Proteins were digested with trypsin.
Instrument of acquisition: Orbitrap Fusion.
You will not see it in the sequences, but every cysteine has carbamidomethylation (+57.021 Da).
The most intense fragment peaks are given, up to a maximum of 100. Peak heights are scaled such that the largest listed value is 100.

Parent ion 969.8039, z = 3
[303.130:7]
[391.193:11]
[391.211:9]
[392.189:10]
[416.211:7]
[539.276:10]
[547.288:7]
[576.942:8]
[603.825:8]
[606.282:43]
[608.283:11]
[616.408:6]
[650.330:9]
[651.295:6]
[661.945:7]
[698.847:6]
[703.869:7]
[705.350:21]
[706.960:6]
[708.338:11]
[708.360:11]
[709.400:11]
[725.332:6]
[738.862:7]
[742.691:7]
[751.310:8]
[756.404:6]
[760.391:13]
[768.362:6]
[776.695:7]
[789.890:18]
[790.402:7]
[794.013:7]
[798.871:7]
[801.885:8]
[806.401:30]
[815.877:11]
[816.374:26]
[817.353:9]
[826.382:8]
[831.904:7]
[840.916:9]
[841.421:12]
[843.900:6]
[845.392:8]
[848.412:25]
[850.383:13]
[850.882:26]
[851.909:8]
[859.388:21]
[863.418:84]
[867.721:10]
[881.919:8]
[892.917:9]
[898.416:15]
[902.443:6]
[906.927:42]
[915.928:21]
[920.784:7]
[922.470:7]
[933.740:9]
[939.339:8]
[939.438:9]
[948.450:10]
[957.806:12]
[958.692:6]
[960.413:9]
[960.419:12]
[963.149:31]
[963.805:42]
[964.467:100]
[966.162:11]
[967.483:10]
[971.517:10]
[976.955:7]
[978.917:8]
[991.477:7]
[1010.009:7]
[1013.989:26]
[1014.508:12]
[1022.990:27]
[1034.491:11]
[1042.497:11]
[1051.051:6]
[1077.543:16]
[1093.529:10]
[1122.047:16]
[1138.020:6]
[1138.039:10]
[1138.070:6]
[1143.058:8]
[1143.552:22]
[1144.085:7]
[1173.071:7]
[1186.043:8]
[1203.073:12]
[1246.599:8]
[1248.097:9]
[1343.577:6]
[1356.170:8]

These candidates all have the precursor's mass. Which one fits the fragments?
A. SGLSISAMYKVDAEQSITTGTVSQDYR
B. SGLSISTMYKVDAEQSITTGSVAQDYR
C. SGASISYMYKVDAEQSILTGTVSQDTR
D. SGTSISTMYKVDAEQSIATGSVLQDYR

C, that is, SGASISYMYKVDAEQSILTGTVSQDTR.

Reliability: very strong
Identified fragments: 391.193 is y3, 606.282 is y5, 705.350 is y6, 806.401 is y7, 863.418 is y8, 964.467 is y9, 1077.543 is y10, 539.276 is y10^2, 1203.073 is y21^2, 1246.599 is y22^2, 303.130 is b4, 416.211 is b5, 960.413 is b9, 815.877 is b15^2, 859.388 is b16^2, 915.928 is b17^2, 1022.990 is b19^2, 851.909 is y16-H2O^2, 850.383 is b16-H2O^2, 850.882 is b16-NH3^2, 906.927 is b17-H2O^2, 1013.989 is b19-H2O^2, 1042.497 is b20-H2O^2, 1093.529 is b21-NH3^2, 1143.058 is b22-NH3^2, 963.805 is parent-H2O^3